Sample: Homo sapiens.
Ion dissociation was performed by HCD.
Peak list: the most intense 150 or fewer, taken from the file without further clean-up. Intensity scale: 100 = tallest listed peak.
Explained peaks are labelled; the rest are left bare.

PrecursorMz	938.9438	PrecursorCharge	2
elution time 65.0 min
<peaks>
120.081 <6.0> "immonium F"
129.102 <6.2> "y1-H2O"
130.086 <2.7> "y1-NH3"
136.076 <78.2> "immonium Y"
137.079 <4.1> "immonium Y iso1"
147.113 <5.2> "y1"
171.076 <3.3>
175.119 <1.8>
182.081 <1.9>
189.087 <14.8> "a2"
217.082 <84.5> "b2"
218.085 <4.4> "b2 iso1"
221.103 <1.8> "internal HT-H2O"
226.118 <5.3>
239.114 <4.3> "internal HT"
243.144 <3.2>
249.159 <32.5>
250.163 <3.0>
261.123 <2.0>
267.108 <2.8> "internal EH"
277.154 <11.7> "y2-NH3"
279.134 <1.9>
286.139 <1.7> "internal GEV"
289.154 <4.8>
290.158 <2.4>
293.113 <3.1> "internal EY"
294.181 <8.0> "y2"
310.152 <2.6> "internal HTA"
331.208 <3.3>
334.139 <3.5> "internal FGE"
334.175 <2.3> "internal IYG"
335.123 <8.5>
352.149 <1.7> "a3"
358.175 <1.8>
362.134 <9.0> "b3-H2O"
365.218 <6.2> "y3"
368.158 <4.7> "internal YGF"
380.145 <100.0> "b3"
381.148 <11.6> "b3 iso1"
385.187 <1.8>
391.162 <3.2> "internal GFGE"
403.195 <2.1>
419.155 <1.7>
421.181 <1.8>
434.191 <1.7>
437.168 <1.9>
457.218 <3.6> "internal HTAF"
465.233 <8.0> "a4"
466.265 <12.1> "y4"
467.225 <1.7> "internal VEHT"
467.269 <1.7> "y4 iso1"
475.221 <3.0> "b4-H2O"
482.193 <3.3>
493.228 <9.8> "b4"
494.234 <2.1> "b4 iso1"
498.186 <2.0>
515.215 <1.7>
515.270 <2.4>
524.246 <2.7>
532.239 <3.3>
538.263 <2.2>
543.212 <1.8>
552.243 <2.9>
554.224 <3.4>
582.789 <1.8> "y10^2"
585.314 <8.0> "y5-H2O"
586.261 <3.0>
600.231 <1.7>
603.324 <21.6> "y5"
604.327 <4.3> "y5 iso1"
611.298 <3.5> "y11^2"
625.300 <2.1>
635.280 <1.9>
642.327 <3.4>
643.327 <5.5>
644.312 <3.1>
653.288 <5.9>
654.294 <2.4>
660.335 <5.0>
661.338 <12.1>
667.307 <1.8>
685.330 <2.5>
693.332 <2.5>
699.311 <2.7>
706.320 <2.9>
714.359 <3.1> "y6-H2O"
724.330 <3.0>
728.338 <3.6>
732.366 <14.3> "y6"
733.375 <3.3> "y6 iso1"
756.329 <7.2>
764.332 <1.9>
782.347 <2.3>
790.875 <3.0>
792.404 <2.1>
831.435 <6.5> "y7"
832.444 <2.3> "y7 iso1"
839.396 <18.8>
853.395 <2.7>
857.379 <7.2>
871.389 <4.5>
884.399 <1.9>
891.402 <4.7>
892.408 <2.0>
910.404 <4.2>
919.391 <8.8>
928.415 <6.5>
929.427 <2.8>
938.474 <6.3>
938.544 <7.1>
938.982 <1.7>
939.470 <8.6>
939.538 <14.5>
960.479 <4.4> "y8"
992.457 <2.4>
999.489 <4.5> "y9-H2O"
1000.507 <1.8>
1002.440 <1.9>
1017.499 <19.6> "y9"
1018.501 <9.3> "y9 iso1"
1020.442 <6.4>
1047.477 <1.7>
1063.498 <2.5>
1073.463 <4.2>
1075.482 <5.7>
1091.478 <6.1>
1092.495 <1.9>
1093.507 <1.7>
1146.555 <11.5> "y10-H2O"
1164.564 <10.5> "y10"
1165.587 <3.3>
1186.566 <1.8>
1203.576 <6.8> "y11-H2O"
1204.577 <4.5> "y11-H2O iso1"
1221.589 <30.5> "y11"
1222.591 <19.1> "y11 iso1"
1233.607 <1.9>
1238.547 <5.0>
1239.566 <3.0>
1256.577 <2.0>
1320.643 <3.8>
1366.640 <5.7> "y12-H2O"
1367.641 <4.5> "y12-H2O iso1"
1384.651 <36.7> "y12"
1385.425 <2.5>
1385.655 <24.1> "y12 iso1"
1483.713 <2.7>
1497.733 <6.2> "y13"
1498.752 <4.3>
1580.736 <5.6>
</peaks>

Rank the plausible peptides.
SEYIYGFGEVEHTAFK - 0.99

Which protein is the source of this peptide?
Sucrase-isomaltase, intestinal (SI, P14410), residues 1108 to 1123.

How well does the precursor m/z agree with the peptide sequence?
Compared with the calculated m/z (938.9412), the error amounts to +2.7 ppm.